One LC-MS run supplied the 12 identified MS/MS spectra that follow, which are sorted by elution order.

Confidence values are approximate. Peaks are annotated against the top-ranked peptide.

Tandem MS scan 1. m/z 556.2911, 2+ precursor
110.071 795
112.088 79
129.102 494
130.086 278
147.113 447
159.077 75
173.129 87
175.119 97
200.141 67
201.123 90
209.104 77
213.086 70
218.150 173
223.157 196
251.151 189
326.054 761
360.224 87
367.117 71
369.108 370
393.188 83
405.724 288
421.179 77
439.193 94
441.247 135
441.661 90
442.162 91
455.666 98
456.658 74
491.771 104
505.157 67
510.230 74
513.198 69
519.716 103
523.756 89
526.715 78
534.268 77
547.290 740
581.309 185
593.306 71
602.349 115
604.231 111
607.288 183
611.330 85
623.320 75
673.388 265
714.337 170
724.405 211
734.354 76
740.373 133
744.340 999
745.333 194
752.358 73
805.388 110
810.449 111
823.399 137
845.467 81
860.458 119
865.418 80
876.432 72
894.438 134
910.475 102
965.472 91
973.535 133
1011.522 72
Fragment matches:
147.113 → y1
218.150 → y2
360.224 → y4
602.349 → y6
673.388 → y7
810.449 → y8
405.724 → y8^2
441.247 → y9^2
491.771 → y10^2
439.193 → b4
510.230 → b5
623.320 → b6
752.358 → b7
823.399 → b8
894.438 → b9
965.472 → b10
129.102 → y1-H2O
130.086 → y1-NH3
200.141 → y2-H2O
201.123 → y2-NH3
213.086 → b2-H2O
421.179 → b4-H2O
734.354 → b7-H2O
805.388 → b8-H2O
876.432 → b9-H2O
547.290 → prec-H2O^2
209.104 → AH internal
110.071 → H immonium
Putative IDs:
#1 ETAHALEAAAK (high)
PTMs: none
Elemental formula: C47H78N14O17
Calculated mass: 1110.5669 Da
Error: +0.6 ppm
Bonds covered: 10 of 10
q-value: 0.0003

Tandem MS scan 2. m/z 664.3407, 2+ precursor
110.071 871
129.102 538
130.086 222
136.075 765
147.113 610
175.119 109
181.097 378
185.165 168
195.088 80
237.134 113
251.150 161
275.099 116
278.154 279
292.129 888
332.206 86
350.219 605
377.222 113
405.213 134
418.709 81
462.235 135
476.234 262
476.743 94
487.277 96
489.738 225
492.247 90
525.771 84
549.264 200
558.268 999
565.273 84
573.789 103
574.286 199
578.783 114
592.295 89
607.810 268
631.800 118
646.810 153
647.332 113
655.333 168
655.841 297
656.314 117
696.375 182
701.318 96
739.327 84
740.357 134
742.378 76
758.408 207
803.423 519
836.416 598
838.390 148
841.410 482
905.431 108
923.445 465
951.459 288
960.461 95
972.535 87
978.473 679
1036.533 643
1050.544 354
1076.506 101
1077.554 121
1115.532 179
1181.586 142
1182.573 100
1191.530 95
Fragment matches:
147.113 → y1
278.154 → y2
377.222 → y3
740.357 → y6
841.410 → y7
978.473 → y8
489.738 → y8^2
1115.532 → y9
558.268 → y9^2
607.810 → y10^2
350.219 → b3
487.277 → b4
951.459 → b8
476.234 → b8^2
1050.544 → b9
525.771 → b9^2
1181.586 → b10
129.102 → y1-H2O
130.086 → y1-NH3
960.461 → y8-H2O
549.264 → y9-H2O^2
332.206 → b3-H2O
185.165 → a2
655.333 → prec-H2O^2
655.841 → prec-NH3^2
237.134 → VH internal
110.071 → H immonium
Putative IDs:
#1 IVHHTSFEVMK (fairly high)
PTMs: none
Elemental formula: C60H94N16O16S
Calculated mass: 1326.6754 Da
Error: -6.5 ppm
Bonds covered: 8 of 10
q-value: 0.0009
From protein: Sulfotransferase 1B1 (Sult1b1, P52847)
Position in protein: 224-234
Another precursor seems to contribute: YQLSPFNHGHK (2+, m/z 664.33): b2 292.129, b3 405.213, b4 492.247, y5 592.295, y7 836.416, y8 923.445, y9 1036.533

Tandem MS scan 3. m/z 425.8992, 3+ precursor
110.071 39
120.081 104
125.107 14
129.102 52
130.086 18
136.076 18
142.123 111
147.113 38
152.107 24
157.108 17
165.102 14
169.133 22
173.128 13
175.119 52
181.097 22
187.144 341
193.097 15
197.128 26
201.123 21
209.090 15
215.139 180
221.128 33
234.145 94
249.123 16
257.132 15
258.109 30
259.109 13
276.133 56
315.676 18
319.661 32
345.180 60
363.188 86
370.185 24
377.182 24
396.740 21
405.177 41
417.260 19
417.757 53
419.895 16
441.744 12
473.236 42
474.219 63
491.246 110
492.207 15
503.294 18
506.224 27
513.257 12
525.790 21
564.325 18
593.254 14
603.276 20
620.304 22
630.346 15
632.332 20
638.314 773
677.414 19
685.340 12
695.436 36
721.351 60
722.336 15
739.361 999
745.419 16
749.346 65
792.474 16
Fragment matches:
175.119 → y1
503.294 → y5
632.332 → y6
745.419 → y7
441.744 → y8^2
525.790 → y10^2
473.236 → b9^2
157.108 → y1-H2O
209.090 → b2-NH3
377.182 → b4-NH3
513.257 → b5-H2O
257.132 → b5-H2O^2
419.895 → prec-H2O^3
110.071 → H immonium
Putative IDs:
#1 QPPAHLETAVGR (fairly high)
PTMs: none
Elemental formula: C55H90N18O17
Calculated mass: 1274.6731 Da
Error: +2.1 ppm
Bonds covered: 7 of 11
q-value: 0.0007
From protein: Small ribosomal subunit protein mS31 (Mrps31, B0BN56)
Position in protein: 115-126

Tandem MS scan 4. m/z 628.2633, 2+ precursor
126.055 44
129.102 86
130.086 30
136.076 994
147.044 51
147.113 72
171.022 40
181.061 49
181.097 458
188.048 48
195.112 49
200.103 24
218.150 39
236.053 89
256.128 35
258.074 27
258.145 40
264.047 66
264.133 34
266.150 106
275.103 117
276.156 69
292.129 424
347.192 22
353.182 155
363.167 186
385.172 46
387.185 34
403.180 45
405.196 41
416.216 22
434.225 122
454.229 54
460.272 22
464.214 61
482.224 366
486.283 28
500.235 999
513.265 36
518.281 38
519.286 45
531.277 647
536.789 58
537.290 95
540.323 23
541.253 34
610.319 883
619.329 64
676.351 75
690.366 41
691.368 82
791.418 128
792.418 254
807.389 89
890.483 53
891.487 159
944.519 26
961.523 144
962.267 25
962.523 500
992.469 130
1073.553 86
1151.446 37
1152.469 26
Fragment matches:
147.113 → y1
218.150 → y2
347.192 → y3
460.272 → y4
676.351 → y6
807.389 → y7
992.469 → y9
264.047 → b2
129.102 → y1-H2O
130.086 → y1-NH3
236.053 → a2
Putative IDs:
#1 NC(mmts)GQMSEIEAK (fairly high)
PTMs: methylthio (MMTS) blocking on C2
Elemental formula: C48H82N14O19S3
Calculated mass: 1254.5043 Da
Error: +6.2 ppm
Bonds covered: 7 of 10
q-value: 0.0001
From protein: Talin 1 (Tln1, G3V852)
Position in protein: 285-295

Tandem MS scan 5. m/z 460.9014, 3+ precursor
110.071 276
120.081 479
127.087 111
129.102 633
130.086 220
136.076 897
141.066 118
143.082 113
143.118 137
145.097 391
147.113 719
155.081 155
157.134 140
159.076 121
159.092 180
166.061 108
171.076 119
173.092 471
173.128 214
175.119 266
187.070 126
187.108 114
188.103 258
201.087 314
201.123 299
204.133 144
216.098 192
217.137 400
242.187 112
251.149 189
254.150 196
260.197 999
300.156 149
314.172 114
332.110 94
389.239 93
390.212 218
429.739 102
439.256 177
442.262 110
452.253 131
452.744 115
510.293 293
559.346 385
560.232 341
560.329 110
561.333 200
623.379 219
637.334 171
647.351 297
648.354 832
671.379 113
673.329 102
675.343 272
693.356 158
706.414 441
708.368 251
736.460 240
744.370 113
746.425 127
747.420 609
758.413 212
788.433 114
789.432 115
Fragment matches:
175.119 → y1
560.232 → y4
673.329 → y5
744.370 → y6
251.149 → b2
637.334 → b6
708.368 → b7
110.071 → H immonium
Putative IDs:
#1 LHASVEALVC(mmts)HR (fairly high)
PTMs: methylthio (MMTS) blocking on C10
Elemental formula: C58H97N19O16S2
Calculated mass: 1379.6802 Da
Error: +1.6 ppm
Bonds covered: 5 of 11
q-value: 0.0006

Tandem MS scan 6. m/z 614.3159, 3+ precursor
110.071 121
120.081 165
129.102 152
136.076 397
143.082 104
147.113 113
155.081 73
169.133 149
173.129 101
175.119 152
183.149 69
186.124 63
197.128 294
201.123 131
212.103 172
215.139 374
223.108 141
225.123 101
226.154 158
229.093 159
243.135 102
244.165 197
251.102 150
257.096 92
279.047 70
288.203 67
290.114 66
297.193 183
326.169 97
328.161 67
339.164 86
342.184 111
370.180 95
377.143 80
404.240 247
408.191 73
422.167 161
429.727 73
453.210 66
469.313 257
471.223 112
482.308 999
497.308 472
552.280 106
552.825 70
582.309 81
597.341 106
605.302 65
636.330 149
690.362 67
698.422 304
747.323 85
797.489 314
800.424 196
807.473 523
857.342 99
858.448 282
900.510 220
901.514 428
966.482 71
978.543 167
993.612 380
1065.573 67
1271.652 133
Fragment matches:
147.113 → y1
244.165 → y2
469.313 → y4
698.422 → y6
797.489 → y7
993.612 → y9
497.308 → y9^2
1271.652 → y11
636.330 → y11^2
243.135 → b2
471.223 → b4
129.102 → y1-H2O
226.154 → y2-H2O
552.825 → y10-H2O^2
225.123 → b2-H2O
339.164 → b3-H2O
453.210 → b4-H2O
552.280 → b5-H2O
215.139 → a2
326.169 → EPV internal
328.161 → NNV internal
Putative IDs:
#1 ELNNVC(mmts)EPVVTQPKPK (high)
PTMs: methylthio (MMTS) blocking on C6
Elemental formula: C79H133N21O25S2
Calculated mass: 1839.9223 Da
Error: +1.9 ppm
Bonds covered: 9 of 15
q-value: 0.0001
From protein: Heat shock protein 105 kDa (Hsph1, Q66HA8)
Position in protein: 792-807
Another precursor seems to contribute: YSGNPLDPPLR (2+, m/z 614.82): y1 175.119, b2 251.102, y2 288.203, b4 422.167, y4 482.308, y5 597.341, y7 807.473, y9 978.543, y10 1065.573

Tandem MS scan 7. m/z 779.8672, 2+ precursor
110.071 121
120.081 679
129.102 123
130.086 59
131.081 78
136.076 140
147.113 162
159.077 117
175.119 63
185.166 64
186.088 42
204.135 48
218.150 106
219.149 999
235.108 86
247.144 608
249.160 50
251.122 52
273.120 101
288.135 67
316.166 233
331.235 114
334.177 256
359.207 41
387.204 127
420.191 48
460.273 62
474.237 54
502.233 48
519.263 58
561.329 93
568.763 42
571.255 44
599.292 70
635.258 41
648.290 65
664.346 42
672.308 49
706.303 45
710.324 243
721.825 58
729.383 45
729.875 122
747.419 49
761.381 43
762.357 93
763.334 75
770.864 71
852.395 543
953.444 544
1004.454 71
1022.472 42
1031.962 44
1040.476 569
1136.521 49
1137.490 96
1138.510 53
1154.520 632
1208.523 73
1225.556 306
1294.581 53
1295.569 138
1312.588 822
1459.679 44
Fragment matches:
147.113 → y1
218.150 → y2
331.235 → y3
460.273 → y4
561.329 → y5
710.324 → y6
852.395 → y8
953.444 → y9
1040.476 → y10
1154.520 → y11
1225.556 → y12
1312.588 → y13
247.144 → b2
334.177 → b3
129.102 → y1-H2O
130.086 → y1-NH3
1022.472 → y10-H2O
1137.490 → y11-NH3
568.763 → y11-H2O^2
1208.523 → y12-NH3
1294.581 → y13-H2O
1295.569 → y13-NH3
648.290 → y13-NH3^2
721.825 → y14-NH3^2
316.166 → b3-H2O
387.204 → b4-H2O
502.233 → b5-NH3
219.149 → a2
770.864 → prec-H2O^2
131.081 → SA-CO internal
159.077 → SA internal
186.088 → AN internal
235.108 → FS internal
273.120 → SAN internal
420.191 → FSAN internal
120.081 → F immonium
Putative IDs:
#1 VFSANSTAAC(mmts)TELAK (high)
PTMs: methylthio (MMTS) blocking on C10
Elemental formula: C65H107N17O23S2
Calculated mass: 1557.7167 Da
Error: +2.0 ppm
Bonds covered: 12 of 14
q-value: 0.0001
From protein: Phosphoribosyl pyrophosphate synthase-associated protein 1 (Prpsap1, Q63468)
Position in protein: 10-24

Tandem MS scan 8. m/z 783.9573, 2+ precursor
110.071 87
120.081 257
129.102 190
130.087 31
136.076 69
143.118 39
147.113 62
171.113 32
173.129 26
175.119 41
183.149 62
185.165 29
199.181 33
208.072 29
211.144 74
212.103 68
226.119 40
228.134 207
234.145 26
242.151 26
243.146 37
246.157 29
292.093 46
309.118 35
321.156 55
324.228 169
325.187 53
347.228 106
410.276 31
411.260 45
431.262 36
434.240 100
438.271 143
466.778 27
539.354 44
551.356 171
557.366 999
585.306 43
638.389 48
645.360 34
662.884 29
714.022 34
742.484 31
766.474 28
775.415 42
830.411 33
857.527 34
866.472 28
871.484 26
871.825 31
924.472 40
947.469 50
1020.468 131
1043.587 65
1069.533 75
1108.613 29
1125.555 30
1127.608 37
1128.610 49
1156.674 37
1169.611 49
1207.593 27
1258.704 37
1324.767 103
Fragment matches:
147.113 → y1
742.484 → y7
1043.587 → y9
1156.674 → y10
1324.767 → y12
662.884 → y12^2
243.146 → b2
1108.613 → b10
129.102 → y1-H2O
130.087 → y1-NH3
226.119 → b2-NH3
Putative IDs:
#1 KNPALWDLGIIQAK (fairly high)
PTMs: none
Elemental formula: C73H119N19O19
Calculated mass: 1565.8930 Da
Error: +4.5 ppm
Bonds covered: 6 of 13
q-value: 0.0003
From protein: Kinesin family member 13B (Kif13b, A0ABK0LK29)
Position in protein: 1035-1048

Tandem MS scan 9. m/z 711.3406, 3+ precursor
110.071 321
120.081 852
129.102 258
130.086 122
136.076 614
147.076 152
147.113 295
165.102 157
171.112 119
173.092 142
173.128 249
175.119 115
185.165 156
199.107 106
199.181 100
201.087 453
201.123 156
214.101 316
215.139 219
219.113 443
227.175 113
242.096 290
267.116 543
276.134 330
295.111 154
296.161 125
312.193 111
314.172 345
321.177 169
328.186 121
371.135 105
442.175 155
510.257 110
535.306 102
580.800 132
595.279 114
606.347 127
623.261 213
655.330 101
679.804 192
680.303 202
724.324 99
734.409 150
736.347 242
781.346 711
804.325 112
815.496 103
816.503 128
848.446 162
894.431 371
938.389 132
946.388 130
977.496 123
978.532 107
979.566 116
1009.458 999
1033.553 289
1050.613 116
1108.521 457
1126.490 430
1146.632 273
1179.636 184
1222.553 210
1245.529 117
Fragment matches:
175.119 → y1
655.330 → y6
804.325 → y7
946.388 → y9
1245.529 → y12
623.261 → y12^2
679.804 → y13^2
736.347 → y14^2
110.071 → H immonium
680.303 → y13^2 iso1
Putative IDs:
#1 C(mmts)SPTLLLLNGQAAC(mmts)HSAQGR (fairly high)
PTMs: methylthio (MMTS) blocking on C1 and methylthio (MMTS) blocking on C14
Elemental formula: C86H146N28O27S4
Calculated mass: 2130.9795 Da
Error: +9.6 ppm
Bonds covered: 7 of 19
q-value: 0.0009
Another precursor seems to contribute: EALVDLGEEFSGR (2+, m/z 711.35): b2 201.087, b3 314.172, y5 595.279, y6 724.324, y7 781.346, y8 894.431, y9 1009.458, y10 1108.521

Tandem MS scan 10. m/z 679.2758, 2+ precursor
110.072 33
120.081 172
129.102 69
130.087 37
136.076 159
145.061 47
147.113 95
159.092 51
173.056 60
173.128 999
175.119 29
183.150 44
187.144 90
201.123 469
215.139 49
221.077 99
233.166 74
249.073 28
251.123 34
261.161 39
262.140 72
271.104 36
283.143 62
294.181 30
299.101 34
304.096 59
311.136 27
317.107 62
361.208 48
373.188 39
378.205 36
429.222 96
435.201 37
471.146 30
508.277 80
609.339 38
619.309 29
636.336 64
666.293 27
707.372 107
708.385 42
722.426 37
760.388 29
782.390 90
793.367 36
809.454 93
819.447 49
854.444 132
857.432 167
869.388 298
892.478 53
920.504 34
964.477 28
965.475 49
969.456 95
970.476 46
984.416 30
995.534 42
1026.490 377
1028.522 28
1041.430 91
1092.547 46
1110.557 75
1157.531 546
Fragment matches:
147.113 → y1
294.181 → y2
869.388 → y7
435.201 → y7^2
984.416 → y8
1041.430 → y9
173.056 → b2
317.107 → b4
129.102 → y1-H2O
130.087 → y1-NH3
299.101 → b4-H2O
471.146 → b6-H2O
145.061 → a2
120.081 → F immonium
Putative IDs:
#1 GDGSGDPC(mmts)TDLFK (high)
PTMs: methylthio (MMTS) blocking on C8
Elemental formula: C55H84N14O22S2
Calculated mass: 1356.5326 Da
Error: +3.3 ppm
Bonds covered: 6 of 12
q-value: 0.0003
From protein: RCG21156 (Triap1, A6J1U8)
Position in protein: 30-42
Another precursor seems to contribute: TVMGDFAQFVDK (2+, m/z 679.33): b2 201.123, y2 262.140, y3 361.208, y4 508.277, y5 636.336, y6 707.372, y7 854.444, y9 1026.490, y10 1157.531

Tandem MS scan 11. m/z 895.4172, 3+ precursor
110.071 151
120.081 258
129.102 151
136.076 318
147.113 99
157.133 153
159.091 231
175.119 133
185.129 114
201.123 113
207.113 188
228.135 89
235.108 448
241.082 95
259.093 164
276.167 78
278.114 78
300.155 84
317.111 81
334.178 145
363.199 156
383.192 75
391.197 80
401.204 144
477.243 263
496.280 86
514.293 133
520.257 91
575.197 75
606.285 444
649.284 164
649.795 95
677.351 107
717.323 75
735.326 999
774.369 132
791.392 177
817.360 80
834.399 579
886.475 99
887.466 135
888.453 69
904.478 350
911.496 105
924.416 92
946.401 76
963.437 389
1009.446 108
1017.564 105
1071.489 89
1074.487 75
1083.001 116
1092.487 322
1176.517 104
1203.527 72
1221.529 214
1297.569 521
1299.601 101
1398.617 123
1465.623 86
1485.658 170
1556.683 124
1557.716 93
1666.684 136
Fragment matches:
147.113 → y1
924.416 → y7
1071.489 → y8
1297.569 → y10
649.284 → y10^2
1398.617 → y11
1485.658 → y12
1556.683 → y13
1009.446 → y18^2
235.108 → b2
334.178 → b3
520.257 → b4
129.102 → y1-H2O
207.113 → a2
391.197 → YQV internal
110.071 → H immonium
120.081 → F immonium
136.076 → Y immonium
159.091 → W immonium
Putative IDs:
#1 YAVWFGGSM(ox)LASTPEFYQVC(mmts)HTK (fairly high)
PTMs: oxidation on M9 and methylthio (MMTS) blocking on C20
Elemental formula: C123H174N28O34S3
Calculated mass: 2683.1909 Da
Error: +14.5 ppm
Bonds covered: 11 of 22
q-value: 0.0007

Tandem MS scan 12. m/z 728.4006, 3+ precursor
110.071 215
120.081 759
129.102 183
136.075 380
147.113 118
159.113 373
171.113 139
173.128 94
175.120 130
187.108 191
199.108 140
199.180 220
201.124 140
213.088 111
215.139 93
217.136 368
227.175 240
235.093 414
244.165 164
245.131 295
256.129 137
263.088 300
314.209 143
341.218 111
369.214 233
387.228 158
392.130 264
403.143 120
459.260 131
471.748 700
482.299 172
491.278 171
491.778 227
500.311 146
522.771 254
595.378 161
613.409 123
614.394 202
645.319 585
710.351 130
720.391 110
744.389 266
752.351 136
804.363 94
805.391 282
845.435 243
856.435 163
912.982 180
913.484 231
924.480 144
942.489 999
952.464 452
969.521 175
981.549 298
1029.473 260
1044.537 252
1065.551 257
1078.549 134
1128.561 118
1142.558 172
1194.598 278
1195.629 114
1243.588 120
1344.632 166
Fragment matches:
147.113 → y1
244.165 → y2
459.260 → y4
645.319 → y6
744.389 → y7
845.435 → y8
942.489 → y9
471.748 → y9^2
1128.561 → y11
1243.588 → y12
1344.632 → y13
187.108 → b2
387.228 → b4
500.311 → b5
129.102 → y1-H2O
924.480 → y9-H2O
256.129 → b3-H2O
369.214 → b4-H2O
482.299 → b5-H2O
595.378 → b6-H2O
159.113 → a2
314.209 → SLI internal
403.143 → TDGE internal
Putative IDs:
#1 SVSLIILLTDGEPTVGETNPK (high)
PTMs: none
Elemental formula: C96H163N23O34
Calculated mass: 2182.1733 Da
Error: +3.1 ppm
Bonds covered: 13 of 20
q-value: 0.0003
From protein: Inter alpha-trypsin inhibitor, heavy chain 4 (Itih4, F7EYF5)
Position in protein: 376-396
Another precursor seems to contribute: C(mmts)LELFTELAEDK (2+, m/z 728.84): b2 263.088, b3 392.130, y7 805.391, y8 952.464, y9 1065.551, y10 1194.598

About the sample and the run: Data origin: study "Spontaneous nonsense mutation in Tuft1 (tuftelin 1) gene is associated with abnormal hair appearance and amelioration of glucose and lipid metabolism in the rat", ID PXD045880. Sample: Rattus norvegicus. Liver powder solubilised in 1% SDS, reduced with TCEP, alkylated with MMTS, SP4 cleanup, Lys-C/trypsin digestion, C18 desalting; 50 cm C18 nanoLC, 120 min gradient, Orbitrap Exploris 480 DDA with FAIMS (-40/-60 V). The sample: strain: BXH6 recombinant inbred; material: liver; genotype: wild type. Proteolytic enzyme: trypsin. Recorded with HCD fragmentation (instrument: Orbitrap Exploris 480).